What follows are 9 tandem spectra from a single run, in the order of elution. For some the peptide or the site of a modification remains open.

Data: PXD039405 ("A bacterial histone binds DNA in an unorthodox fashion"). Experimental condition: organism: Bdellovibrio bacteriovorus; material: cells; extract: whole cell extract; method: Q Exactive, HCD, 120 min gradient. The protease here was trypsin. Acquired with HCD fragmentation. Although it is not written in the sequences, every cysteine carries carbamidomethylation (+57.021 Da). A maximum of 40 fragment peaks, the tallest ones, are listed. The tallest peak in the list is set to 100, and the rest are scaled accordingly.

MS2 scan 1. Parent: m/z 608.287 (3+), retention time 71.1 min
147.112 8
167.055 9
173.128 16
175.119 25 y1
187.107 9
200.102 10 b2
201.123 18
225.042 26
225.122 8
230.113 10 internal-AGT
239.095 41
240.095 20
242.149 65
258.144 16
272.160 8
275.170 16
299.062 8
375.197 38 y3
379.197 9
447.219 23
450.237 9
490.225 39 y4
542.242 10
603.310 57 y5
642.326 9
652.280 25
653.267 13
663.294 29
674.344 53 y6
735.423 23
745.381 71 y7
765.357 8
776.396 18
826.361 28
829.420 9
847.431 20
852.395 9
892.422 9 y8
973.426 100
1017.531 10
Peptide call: QAITAAGTGCM(+15.99)AAIDAER (strong, 90%)

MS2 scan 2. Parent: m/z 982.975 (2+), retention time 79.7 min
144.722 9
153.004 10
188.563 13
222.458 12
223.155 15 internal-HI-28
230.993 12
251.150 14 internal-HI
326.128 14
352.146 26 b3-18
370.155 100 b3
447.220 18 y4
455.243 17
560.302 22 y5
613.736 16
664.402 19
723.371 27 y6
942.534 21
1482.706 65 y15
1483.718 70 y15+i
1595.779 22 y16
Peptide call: MTHISTGGGASLEYLQGDK (strong, 90%)

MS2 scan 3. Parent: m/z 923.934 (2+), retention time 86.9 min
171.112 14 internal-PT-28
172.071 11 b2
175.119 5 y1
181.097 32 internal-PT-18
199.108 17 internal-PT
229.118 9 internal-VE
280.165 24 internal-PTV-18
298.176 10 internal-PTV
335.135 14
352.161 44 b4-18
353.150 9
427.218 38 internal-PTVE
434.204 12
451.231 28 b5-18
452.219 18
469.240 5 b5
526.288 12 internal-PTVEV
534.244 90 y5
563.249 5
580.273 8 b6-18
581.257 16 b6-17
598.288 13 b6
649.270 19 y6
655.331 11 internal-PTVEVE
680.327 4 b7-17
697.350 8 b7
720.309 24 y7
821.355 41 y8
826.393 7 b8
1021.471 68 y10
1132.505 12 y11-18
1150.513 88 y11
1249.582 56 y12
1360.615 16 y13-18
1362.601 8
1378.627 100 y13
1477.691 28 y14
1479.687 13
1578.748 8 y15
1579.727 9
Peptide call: GNPTVEVEVTTADGNMGR (very strong, 99%)

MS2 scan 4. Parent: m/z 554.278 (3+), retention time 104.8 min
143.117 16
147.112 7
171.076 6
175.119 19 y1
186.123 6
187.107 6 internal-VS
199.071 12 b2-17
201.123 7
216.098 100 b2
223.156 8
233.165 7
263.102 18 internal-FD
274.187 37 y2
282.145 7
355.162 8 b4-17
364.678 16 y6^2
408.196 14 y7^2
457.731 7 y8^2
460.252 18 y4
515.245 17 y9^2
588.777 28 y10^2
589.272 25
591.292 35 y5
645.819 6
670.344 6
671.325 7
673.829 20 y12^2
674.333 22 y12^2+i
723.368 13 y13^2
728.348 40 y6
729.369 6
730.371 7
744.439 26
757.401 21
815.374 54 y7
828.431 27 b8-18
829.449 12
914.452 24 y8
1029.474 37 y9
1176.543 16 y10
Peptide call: TNVGLFDVSHMGEVR (very strong, 99%)

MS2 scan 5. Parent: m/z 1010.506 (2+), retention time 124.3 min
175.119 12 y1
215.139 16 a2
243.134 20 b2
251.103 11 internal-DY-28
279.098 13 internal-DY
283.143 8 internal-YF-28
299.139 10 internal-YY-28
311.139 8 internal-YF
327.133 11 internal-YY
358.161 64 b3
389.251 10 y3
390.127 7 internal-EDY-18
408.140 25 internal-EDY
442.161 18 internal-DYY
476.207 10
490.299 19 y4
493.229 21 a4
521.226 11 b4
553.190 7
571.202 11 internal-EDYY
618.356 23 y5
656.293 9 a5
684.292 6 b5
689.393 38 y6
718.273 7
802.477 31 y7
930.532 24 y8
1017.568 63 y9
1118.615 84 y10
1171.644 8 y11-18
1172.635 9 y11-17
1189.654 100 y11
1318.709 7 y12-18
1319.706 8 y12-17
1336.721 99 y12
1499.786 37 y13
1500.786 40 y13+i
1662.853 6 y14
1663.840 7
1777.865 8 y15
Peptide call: IEDYYFATSQLAQTTLR (very strong, 99%)

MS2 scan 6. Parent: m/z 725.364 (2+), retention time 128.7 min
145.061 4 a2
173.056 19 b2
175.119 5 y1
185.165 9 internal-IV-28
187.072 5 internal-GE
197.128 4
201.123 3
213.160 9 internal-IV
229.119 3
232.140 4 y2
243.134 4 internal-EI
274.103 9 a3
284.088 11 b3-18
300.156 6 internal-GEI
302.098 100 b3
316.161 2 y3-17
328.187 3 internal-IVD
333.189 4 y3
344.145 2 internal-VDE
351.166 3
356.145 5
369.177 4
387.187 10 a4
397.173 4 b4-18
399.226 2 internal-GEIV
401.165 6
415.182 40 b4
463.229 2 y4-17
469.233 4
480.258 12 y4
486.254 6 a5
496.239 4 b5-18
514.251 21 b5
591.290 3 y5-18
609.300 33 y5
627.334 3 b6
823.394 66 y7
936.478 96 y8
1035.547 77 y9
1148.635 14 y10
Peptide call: DGEIVIVDEFTGR (very strong, 99%)

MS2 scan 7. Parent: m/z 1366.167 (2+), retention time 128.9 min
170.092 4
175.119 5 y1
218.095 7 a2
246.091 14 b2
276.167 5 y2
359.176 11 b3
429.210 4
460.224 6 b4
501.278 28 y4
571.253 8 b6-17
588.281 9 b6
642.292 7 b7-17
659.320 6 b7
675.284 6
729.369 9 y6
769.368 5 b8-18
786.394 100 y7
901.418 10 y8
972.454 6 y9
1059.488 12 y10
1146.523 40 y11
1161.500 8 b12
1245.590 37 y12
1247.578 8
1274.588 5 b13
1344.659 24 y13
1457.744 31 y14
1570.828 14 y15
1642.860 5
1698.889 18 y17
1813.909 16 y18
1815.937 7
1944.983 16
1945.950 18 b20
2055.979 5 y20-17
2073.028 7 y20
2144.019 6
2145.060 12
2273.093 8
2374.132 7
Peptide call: NMITGAAQMDGAILVVSSADGPMPQTR (very strong, 99%)

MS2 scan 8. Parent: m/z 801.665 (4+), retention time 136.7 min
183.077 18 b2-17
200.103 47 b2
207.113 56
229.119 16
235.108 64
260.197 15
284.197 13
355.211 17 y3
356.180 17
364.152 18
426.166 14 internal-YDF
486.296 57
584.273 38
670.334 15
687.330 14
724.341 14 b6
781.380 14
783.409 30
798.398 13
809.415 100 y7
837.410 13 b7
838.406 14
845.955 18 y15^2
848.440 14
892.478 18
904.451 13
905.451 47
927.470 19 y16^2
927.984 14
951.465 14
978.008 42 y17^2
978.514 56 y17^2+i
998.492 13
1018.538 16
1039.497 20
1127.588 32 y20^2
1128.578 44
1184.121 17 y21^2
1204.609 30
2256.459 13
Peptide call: AQYDFVILDALTYAGRLENIQPELDAHK (strong, 90%)

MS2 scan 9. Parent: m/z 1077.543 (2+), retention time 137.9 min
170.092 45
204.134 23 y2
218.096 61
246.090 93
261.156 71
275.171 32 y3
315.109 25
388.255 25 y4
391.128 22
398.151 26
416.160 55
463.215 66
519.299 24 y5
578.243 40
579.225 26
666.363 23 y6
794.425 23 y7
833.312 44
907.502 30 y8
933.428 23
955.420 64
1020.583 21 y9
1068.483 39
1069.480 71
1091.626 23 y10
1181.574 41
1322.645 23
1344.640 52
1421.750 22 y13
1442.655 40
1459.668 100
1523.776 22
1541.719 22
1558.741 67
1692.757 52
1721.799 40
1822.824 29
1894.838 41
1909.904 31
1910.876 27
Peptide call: VAM(+15.99)QDATAQMALLQFMLAGK (moderate, 75%) or VAMQDATAQM(+15.99)ALLQFMLAGK (very weak, 25%)